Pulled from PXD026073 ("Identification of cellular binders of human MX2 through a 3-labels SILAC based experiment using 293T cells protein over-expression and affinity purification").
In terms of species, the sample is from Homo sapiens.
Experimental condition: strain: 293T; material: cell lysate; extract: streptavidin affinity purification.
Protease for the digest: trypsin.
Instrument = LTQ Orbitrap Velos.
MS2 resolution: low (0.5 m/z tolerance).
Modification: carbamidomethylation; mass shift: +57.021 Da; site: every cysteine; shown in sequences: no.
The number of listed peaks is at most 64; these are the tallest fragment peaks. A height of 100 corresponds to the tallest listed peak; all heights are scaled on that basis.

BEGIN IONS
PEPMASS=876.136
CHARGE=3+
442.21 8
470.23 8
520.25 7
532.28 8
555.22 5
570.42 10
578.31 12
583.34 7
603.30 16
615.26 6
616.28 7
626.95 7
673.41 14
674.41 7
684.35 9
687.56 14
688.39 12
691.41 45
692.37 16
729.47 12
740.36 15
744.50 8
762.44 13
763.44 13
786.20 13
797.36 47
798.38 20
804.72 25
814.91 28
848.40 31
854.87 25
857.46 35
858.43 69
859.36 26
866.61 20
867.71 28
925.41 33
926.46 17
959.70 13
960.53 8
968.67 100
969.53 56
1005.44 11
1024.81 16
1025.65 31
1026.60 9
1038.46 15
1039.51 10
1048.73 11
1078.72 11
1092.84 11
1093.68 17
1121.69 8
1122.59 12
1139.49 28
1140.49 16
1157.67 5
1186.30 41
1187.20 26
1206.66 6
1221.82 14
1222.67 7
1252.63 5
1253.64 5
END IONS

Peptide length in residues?
Residues: 24.

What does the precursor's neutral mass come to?
2625.386 Da, where the mass equals 3 times (m/z − 1.00728).

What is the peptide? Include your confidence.
IAAGEK[+8.0142]IPLSQEEITLQGHAFEAR[+10.0083]
Confidence: 99%

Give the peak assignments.
968.67 y17(2+), 797.36 y7, 691.41 b7 or y12(2+), 1186.30 y21(2+) or b22(2+), 925.41 y8, 1139.49 y10, 814.91 y22(3+) or b23(3+), 798.38 y7 isotope, 926.46 y8 isotope, 603.30 y5, 1140.49 y10 isotope, 740.36 y6, 1038.46 y9, 673.41 b7-18, 1221.82 y22(2+) or b23(2+), 578.31 b6, 1039.51 y9 isotope, 744.50 b14(2+), 1121.69 b21(2+), 532.28 y4, 442.21 b5, 520.25 y9(2+), 626.95 y11(2+), 1157.67 y20(2+), 1252.63 y11

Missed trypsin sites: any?
The peptide contains none.

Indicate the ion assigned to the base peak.
The signal at m/z 968.67 corresponds to y17(2+), namely the last 17 residues (PLSQEEITLQGHAFEAR), charge 2+.

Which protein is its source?
Methylcrotonoyl-CoA carboxylase subunit alpha, mitochondrial (MCCC1, Q96RQ3), residues 362 to 385.

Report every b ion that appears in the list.
b5, b6, b14 and b21.